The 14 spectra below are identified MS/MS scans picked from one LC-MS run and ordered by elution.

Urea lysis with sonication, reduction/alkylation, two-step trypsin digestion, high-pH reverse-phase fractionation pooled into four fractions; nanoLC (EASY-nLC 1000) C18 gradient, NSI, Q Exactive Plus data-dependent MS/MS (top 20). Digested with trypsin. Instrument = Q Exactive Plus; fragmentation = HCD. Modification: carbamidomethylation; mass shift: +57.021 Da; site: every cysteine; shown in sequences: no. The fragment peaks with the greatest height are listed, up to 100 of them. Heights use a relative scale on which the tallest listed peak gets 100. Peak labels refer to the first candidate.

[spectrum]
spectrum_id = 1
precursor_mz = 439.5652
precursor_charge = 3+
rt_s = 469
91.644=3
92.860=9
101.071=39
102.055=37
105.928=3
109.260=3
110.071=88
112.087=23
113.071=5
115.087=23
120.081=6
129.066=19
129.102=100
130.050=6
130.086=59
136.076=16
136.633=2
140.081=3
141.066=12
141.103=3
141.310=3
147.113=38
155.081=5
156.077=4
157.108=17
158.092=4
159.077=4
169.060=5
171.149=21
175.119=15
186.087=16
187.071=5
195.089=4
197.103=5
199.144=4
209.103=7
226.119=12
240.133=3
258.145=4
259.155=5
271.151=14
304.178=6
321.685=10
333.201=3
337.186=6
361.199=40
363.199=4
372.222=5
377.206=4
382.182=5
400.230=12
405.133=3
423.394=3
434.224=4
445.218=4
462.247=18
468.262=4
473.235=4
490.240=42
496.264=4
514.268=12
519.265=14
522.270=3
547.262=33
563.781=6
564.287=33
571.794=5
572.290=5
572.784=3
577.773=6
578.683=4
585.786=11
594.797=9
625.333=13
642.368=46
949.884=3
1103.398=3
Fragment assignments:
129.10: y1-H2O
130.09: y1-NH3
642.37: y6
490.24: b4
361.20: b3
101.07: Q immonium
147.11: y1
102.06: E immonium
547.26: b5
112.09: R-NH3 immonium
462.25: a4
519.27: a5
271.15: internal GGR
625.33: y6-NH3
585.79: b11++
321.69: y6++
120.08: F immonium
304.18: b2
572.29: y11-NH3++
571.79: y11-H2O++
372.22: y3
258.15: y2-NH3
473.24: b9++
377.21: y7-NH3++
333.20: a3
Peptide call: RFGEGQGGRPQK (prob. 99%)
Modified residues: none | Calculated mass: 1315.6745 Da | Cleavages seen: 7 of 11

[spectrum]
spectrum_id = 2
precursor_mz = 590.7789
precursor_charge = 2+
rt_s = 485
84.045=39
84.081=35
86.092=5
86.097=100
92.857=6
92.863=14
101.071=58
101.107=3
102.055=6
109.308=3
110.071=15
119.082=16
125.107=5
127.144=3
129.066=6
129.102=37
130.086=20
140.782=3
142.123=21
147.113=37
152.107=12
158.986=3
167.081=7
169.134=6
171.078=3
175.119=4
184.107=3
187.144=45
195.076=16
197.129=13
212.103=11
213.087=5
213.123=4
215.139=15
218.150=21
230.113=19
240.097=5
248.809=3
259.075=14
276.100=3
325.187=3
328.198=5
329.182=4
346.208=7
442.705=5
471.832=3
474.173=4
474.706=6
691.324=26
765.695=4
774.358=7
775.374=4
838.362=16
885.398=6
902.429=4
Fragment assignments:
86.10: L/I immonium
101.07: Q immonium
187.14: a2
84.05: E-H2O immonium
129.10: y1-H2O
147.11: y1
84.08: K-NH3 immonium
691.32: y6
218.15: y2
130.09: y1-NH3
230.11: internal TQ
838.36: y7
215.14: b2
197.13: b2-H2O
212.10: internal TQ-H2O
346.21: y3
774.36: y7-CH4SO
474.71: y8-H2O++
102.06: E immonium
328.20: y3-H2O
329.18: y3-NH3
101.11: K immonium
276.10: internal QM(ox)
325.19: b3-H2O
Peptide call: LTQM(ox)TDEQAK (prob. 99%)
Modified residues: oxidation on M4 | Calculated mass: 1179.5442 Da | Cleavages seen: 6 of 9

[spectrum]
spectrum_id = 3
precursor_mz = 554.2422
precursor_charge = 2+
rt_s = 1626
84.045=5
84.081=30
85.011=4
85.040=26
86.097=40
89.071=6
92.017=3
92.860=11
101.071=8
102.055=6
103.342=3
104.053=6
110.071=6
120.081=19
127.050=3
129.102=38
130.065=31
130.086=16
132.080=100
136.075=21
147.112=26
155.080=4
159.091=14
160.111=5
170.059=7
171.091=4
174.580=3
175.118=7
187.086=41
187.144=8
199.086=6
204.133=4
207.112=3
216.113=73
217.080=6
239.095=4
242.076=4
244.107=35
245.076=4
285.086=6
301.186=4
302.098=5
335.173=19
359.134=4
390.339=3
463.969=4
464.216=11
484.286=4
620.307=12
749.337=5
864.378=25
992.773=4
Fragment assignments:
216.11: a2
129.10: y1-H2O
244.11: b2
84.08: K-NH3 immonium
147.11: y1
864.38: y8
335.17: y3
130.09: y1-NH3
159.09: W immonium
620.31: y6
464.22: y4
104.05: M immonium
102.06: E immonium
84.05: E-H2O immonium
302.10: internal DEG
359.13: b3
Peptide call: GWDEGVEGMK (prob. 99%)
Modified residues: none | Calculated mass: 1106.4703 Da | Cleavages seen: 6 of 9

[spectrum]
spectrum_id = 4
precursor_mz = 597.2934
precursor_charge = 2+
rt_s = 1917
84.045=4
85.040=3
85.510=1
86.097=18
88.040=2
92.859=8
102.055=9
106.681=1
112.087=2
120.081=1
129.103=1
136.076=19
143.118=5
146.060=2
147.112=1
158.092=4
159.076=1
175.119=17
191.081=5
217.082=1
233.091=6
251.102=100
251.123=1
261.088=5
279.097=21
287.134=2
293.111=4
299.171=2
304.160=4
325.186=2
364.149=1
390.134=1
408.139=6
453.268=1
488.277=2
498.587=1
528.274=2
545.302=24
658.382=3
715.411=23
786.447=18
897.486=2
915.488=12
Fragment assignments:
251.10: a2
545.30: y5
715.41: y7
279.10: b2
136.08: Y immonium
786.45: y8
86.10: L/I immonium
175.12: y1
915.49: y9
102.06: E immonium
408.14: b3
261.09: b2-H2O
158.09: y1-NH3
84.05: E-H2O immonium
304.16: y2
293.11: internal YE
658.38: y6
488.28: y4
287.13: y2-NH3
897.49: y9-H2O
88.04: a1
528.27: y5-NH3
112.09: R-NH3 immonium
299.17: internal AGIG
390.13: b3-H2O
364.15: internal YEA
Peptide call: DYEAGIGALER (prob. 99%)
Modified residues: none | Calculated mass: 1192.5724 Da | Cleavages seen: 8 of 10

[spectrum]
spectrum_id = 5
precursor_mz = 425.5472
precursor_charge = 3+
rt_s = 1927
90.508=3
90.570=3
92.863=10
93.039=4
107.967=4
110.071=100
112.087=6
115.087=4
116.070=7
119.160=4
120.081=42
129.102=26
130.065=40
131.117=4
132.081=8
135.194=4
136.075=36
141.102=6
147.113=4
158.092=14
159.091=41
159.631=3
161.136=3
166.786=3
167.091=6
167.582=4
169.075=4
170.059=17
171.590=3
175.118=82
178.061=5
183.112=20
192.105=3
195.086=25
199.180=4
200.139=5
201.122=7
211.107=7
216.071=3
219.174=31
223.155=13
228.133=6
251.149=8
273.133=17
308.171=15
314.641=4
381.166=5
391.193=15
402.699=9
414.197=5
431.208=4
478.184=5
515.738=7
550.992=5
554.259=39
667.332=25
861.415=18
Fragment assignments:
110.07: H immonium
175.12: y1
159.09: W immonium
554.26: y4
136.08: Y immonium
667.33: y5
195.09: internal GH
861.42: y7
391.19: y3
308.17: internal GHL
158.09: y1-NH3
223.16: internal HL-CO
402.70: y6++
251.15: internal HL
211.11: b2-NH3
515.74: y8-NH3++
167.09: internal GH-CO
112.09: R-NH3 immonium
228.13: b2
381.17: internal WGH
200.14: a2
431.21: y7++
Peptide call: LNWGHLYTDR (prob. 99%)
Modified residues: none | Calculated mass: 1273.6204 Da | Cleavages seen: 7 of 9

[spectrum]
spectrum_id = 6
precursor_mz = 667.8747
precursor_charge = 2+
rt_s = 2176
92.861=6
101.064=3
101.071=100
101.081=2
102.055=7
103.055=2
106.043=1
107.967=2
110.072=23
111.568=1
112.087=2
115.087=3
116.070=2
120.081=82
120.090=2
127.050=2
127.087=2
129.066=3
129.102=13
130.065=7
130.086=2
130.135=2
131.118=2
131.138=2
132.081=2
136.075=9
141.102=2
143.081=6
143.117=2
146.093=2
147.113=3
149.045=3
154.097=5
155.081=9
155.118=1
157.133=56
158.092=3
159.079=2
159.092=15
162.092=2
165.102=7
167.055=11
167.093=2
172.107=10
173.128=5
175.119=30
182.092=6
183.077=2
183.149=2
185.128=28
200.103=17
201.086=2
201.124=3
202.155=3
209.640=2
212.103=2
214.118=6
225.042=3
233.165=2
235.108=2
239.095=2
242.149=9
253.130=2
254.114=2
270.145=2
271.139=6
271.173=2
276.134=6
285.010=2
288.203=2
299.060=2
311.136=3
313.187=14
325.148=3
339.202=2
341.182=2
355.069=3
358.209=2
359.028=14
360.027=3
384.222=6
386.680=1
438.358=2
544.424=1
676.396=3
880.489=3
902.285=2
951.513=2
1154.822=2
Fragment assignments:
101.07: Q immonium
120.08: F immonium
157.13: a2
175.12: y1
185.13: b2
200.10: internal AAG
313.19: b3
271.14: internal QAA
384.22: b4
276.13: internal AGF
158.09: y1-NH3
880.49: y8
676.40: y6
112.09: R-NH3 immonium
951.51: y9
358.21: y3-NH3
271.17: y2-NH3
288.20: y2
Peptide call: ALQAAGFTVTSIR (prob. 95%)
Modified residues: none | Calculated mass: 1333.7354 Da | Cleavages seen: 7 of 12

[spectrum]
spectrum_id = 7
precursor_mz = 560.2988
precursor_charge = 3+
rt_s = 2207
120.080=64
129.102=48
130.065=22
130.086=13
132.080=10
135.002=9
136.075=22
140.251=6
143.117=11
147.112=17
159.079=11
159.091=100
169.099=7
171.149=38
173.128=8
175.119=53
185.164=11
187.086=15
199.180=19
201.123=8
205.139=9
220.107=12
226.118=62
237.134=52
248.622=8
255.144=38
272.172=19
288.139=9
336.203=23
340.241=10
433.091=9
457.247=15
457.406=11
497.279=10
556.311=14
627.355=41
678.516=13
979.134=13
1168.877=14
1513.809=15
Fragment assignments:
159.09: W immonium
120.08: F immonium
226.12: internal PQ
175.12: y1
237.13: b2
627.36: y6
255.14: y2-NH3
336.20: b3
272.17: y2
457.25: y4
Peptide call: VHVFSAWPQAVANPR (prob. 99%)
Modified residues: none | Calculated mass: 1677.8740 Da | Cleavages seen: 6 of 14

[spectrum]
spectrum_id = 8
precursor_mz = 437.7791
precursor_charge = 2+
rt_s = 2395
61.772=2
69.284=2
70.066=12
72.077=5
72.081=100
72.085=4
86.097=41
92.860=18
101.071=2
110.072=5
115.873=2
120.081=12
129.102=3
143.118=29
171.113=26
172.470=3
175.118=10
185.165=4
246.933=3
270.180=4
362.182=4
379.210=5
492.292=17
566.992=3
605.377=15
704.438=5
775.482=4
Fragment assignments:
72.08: V immonium
86.10: L/I immonium
143.12: a2
171.11: b2
492.29: y4
605.38: y5
120.08: F immonium
175.12: y1
379.21: y3
704.44: y6
775.48: y7
270.18: b3
362.18: y3-NH3
Peptide call: VAVLIFGR (prob. 99%)
Modified residues: none | Calculated mass: 873.5436 Da | Cleavages seen: 6 of 7

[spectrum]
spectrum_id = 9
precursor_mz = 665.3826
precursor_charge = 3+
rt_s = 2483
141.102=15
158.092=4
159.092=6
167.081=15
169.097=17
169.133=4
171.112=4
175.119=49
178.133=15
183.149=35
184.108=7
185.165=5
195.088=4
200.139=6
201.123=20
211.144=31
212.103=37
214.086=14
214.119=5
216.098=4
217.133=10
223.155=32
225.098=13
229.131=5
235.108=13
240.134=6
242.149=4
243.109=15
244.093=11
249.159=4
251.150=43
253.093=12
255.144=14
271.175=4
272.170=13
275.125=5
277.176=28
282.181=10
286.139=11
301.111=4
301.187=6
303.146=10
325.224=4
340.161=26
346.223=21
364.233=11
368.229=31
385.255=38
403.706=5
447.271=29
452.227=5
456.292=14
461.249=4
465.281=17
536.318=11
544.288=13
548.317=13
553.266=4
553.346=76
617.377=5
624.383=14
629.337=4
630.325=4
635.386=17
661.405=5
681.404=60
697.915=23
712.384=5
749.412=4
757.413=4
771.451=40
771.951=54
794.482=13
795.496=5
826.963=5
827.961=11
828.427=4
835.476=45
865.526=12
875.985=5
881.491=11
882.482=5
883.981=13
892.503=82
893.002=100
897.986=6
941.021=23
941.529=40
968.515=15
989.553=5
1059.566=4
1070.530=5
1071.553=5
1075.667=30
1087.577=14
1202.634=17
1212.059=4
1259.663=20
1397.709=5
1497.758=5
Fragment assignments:
893.00: y16++ isotope
892.50: y16++
553.35: y5
681.40: y7
771.95: y14++ isotope
175.12: y1
835.48: y15++
941.53: y17++ isotope
771.45: y14++
385.26: y3
212.10: internal PN
183.15: a2
211.14: b2
368.23: y3-NH3
1075.67: y11
277.18: y5++
340.16: internal PNQ
941.02: y17++
697.92: y13++
169.10: internal AP
141.10: internal AP-CO
243.11: internal NQ
456.29: y4
624.38: y6
883.98: y16-NH3++
794.48: y8
865.53: y9
536.32: y5-NH3
282.18: internal PLA
184.11: internal PN-CO
240.13: internal APA
826.96: y15-NH3++
242.15: internal AIG
271.18: y2-NH3
158.09: y1-NH3
171.11: internal IG
Peptide call: LPNQFYRPLAIGAPAPLR (prob. 99%)
Modified residues: none | Calculated mass: 1993.1262 Da | Cleavages seen: 14 of 17

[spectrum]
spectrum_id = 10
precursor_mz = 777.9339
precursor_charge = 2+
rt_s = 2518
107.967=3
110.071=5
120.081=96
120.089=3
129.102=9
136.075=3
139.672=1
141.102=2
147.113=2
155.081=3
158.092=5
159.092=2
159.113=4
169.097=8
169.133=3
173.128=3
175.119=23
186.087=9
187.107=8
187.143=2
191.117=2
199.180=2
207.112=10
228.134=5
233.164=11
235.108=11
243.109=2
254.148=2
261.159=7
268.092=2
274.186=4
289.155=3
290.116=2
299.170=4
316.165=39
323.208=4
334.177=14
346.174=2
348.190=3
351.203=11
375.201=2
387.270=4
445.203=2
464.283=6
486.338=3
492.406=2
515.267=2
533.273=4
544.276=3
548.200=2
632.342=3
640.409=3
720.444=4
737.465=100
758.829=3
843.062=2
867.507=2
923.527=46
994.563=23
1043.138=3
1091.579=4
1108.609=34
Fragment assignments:
737.47: y7
120.08: F immonium
923.53: y9
316.17: b3-H2O
1108.61: y11
175.12: y1
994.56: y10
334.18: b3
235.11: internal SF
351.20: internal PGPV
233.16: internal FL-CO
207.11: internal SF-CO
186.09: internal NA
187.11: b2
169.10: b2-H2O
261.16: internal FL
464.28: internal PGPVL
228.13: internal LN
158.09: y1-NH3
274.19: y2
1091.58: y11-NH3
299.17: internal LNA
387.27: y3
720.44: y7-NH3
159.11: a2
155.08: internal PG
544.28: b5-NH3
348.19: internal SFL
640.41: y6
486.34: y4
632.34: b6
375.20: internal FLN
254.15: internal GPV
243.11: internal NAG
Peptide call: VSFLNAGEPGPVLVR (prob. 99%)
Modified residues: none | Calculated mass: 1553.8566 Da | Cleavages seen: 11 of 14

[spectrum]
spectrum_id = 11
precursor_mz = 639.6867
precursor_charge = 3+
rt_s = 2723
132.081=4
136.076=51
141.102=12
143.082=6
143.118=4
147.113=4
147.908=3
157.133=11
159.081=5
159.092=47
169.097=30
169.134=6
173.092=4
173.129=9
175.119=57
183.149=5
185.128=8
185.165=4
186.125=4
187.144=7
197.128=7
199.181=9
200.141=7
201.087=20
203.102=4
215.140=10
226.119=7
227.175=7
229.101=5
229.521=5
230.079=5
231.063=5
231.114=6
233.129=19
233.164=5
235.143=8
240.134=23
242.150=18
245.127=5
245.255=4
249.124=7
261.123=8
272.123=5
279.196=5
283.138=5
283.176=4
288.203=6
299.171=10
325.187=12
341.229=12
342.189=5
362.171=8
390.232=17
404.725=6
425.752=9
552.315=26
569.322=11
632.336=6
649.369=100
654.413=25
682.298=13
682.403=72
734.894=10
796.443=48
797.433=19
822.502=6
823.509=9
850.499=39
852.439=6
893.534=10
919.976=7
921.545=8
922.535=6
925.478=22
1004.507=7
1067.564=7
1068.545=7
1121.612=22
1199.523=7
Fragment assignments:
649.37: y5
682.40: b6
175.12: y1
136.08: Y immonium
796.44: y6
850.50: b8
169.10: internal PA
552.32: y4
654.41: a6
240.13: internal PAA
925.48: y7
1121.61: b11
201.09: internal AE
233.13: internal PY-CO
390.23: b7++
341.23: b3
141.10: internal PA-CO
325.19: y5++
157.13: a2
569.32: b5
893.53: a9
215.14: internal TL
425.75: b8++
921.55: b9
261.12: internal PY
185.13: b2
362.17: internal PYT
197.13: internal TL-H2O
1067.56: y9
187.14: internal TL-CO
822.50: a8
143.08: internal AA
632.34: y5-NH3
288.20: y2
245.13: internal FP
229.10: internal PM
272.12: internal AAE
186.13: y3-H2O++
173.09: internal AE-CO
Peptide call: AIRPMLPAAAEFPYTLR (prob. 99%)
Modified residues: none | Calculated mass: 1916.0342 Da | Cleavages seen: 13 of 16

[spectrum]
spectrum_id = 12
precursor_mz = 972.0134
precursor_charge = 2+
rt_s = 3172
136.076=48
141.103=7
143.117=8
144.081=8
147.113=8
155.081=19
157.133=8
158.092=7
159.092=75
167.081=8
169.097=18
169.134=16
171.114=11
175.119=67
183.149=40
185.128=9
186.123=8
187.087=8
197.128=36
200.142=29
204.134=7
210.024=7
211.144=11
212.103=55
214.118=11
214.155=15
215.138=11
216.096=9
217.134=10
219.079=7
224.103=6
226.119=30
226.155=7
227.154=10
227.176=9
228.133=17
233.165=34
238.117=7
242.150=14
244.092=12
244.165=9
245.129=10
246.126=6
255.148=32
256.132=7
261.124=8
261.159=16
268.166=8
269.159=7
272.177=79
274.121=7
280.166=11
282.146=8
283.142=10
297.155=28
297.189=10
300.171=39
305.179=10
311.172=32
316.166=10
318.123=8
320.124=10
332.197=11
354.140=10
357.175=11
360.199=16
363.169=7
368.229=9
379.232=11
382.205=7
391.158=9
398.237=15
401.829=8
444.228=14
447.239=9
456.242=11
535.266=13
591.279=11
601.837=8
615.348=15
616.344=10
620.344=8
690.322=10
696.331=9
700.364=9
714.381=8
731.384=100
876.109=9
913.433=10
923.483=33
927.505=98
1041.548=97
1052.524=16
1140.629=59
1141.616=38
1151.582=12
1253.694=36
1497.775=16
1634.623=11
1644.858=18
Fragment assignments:
731.38: y6
927.51: y8
1041.55: y9
272.18: a2
159.09: W immonium
175.12: y1
1140.63: y10
300.17: b2
1253.69: y11
311.17: internal VNP
398.24: internal ALVN
242.15: internal GAL
535.27: y4
244.09: internal DGA
357.18: internal DGAL
320.12: internal FDG
690.32: b6
391.16: internal FDGA
447.24: b3
318.12: y2-NH3
158.09: y1-NH3
Peptide call: WLFDGALVNPVPVTVCR (prob. 99%)
Modified residues: only the fixed ones | Calculated mass: 1942.0135 Da | Cleavages seen: 9 of 16

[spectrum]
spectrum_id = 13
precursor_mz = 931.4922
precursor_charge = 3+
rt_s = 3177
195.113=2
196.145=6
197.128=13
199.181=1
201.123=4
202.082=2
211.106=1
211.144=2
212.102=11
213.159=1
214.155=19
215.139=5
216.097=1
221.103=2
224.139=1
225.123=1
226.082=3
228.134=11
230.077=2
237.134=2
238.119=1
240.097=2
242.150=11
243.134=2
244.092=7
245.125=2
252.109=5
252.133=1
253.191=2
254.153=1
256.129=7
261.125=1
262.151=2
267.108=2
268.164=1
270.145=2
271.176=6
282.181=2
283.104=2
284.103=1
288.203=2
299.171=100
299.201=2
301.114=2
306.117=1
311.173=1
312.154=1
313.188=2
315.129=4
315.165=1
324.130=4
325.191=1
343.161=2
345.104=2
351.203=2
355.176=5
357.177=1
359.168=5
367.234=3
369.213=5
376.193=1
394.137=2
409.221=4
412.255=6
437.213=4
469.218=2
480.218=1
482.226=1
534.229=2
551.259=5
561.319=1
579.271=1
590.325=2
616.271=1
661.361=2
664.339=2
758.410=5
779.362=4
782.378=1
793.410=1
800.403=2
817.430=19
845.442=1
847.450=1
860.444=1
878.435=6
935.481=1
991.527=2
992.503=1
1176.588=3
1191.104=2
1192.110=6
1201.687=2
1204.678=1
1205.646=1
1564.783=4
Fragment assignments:
299.17: b3
817.43: y6
242.15: internal ALG
271.18: a3
412.26: b4
355.18: internal PAW
409.22: y6++
315.13: internal NEA
1176.59: y9
282.18: internal LPA
288.20: y2
1191.10: y20++
800.40: y6-NH3
469.22: internal PAWN
268.16: internal GLP
561.32: y4
616.27: internal PFDQQ
Peptide call: AVQLPAWNEALGLPRPFDQQWSLR (prob. 90%)
Modified residues: none | Calculated mass: 2791.4558 Da | Cleavages seen: 6 of 23

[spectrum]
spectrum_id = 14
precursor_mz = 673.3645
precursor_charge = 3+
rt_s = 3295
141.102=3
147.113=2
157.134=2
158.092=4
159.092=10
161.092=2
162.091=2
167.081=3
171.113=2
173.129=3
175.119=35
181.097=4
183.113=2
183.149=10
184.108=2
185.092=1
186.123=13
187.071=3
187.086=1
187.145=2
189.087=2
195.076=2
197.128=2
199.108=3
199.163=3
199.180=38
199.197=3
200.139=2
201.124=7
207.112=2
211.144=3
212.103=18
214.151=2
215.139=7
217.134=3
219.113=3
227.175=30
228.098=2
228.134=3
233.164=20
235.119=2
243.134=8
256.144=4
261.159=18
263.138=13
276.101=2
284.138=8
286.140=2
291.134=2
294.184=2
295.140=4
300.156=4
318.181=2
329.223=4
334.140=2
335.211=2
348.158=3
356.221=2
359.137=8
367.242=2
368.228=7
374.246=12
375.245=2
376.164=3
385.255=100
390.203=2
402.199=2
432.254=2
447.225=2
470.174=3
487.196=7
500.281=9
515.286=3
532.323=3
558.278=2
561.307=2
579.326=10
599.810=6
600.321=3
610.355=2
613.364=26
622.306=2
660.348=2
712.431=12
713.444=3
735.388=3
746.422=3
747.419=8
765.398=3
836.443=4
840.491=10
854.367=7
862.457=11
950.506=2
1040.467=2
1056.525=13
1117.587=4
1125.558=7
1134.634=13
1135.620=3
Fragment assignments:
385.26: y3
199.18: a2
175.12: y1
227.18: b2
613.36: y5
233.16: internal LF-CO
261.16: internal LF
212.10: internal PN
712.43: y6
374.25: b3
840.49: y7
183.15: internal PL-CO
500.28: y4
243.13: internal LE
359.14: internal PNM(ox)
368.23: y3-NH3
215.14: internal LE-CO
487.20: internal PNM(ox)Q
599.81: y10++
158.09: y1-NH3
300.16: internal LEG
228.13: internal QV
211.14: internal PL
187.07: internal EG
334.14: internal EGF
276.10: internal M(ox)Q
447.23: internal FLEG
367.24: y3-H2O
184.11: internal PN-CO
390.20: internal FLE
200.14: internal QV-CO
Peptide call: ILFLEGFPNM(ox)QVLDPLR (prob. 99%)
Modified residues: oxidation on M10 | Calculated mass: 2017.0707 Da | Cleavages seen: 9 of 16